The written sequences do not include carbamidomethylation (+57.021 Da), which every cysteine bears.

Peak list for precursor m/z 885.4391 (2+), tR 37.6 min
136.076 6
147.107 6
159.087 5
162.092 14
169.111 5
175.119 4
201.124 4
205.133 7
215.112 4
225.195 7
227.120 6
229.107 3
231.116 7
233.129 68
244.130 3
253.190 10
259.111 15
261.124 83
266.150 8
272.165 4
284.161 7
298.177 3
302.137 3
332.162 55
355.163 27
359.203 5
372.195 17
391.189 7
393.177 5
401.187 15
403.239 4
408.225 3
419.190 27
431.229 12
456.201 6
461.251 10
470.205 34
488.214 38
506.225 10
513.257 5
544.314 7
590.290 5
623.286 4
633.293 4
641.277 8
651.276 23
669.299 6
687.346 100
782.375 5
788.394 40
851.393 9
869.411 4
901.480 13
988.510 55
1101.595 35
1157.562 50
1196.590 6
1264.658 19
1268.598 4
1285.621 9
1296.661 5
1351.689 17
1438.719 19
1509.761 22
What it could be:
1) (+26.02)-YAASSYLSLTPEQWK, probability 85%
PTMs: an acetaldehyde adduct on the N-terminus; Calculated mass: 1768.8672 Da; Backbone bonds with an ion: 11 of 14; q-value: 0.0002; Order not fixed by the main ion series: Y1-A2, Q13-K15
Fragment matches:
687.346 y5
261.124 b2
233.129 a2
988.510 y8
332.162 b3
788.394 y6
488.214 b5-H2O
1101.595 y9
419.190 b4
355.163 PEQ internal
651.276 b6-H2O
1509.761 y13
1438.719 y12
1264.658 y10
1351.689 y11
162.092 a1
901.480 y7
506.225 b5
461.251 y3
851.393 b8-H2O
136.076 Imm-Y
782.375 b7
590.290 y4
869.411 b8
201.124 LS internal

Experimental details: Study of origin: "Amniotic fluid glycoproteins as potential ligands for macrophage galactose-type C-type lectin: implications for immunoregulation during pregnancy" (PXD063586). Organism: Homo sapiens. Recorded for this sample: material: amniotic fluid. Digestion enzyme: trypsin. Acquisition was done on Orbitrap Exploris 480.